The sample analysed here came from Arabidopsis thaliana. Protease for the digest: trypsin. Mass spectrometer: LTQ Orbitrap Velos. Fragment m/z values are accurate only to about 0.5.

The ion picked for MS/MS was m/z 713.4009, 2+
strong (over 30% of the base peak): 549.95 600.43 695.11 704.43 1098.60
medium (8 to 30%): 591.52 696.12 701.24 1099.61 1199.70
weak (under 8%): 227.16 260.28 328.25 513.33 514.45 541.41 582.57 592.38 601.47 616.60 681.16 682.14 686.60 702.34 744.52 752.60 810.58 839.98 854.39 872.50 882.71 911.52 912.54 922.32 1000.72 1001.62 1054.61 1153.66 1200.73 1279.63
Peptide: LLTPEQQQEVLK 99%
Modifications: none | Chemical formula: C63H108N16O21 | Calculated mass: 1424.7875 Da | Error: -0.2 ppm | Share of listed intensity explained: 78% | Bond coverage: 8 of 11 | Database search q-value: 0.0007 | Stretches of unproven order: Q8-V10
Peak annotations: 260.28 y2 | 616.60 y5 | 744.52 y6 | 872.50 y7 | 1001.62 y8 | 1098.60 y9 | 549.95 y9(2+) | 1199.70 y10 | 600.43 y10(2+) | 227.16 b2 | 328.25 b3 | 810.58 b7 | 1279.63 b11 | 854.39 y7-18 | 591.52 y10-18(2+) | 704.43 parent-18(2+) | 1099.61 y9 13C | 1200.73 y10 13C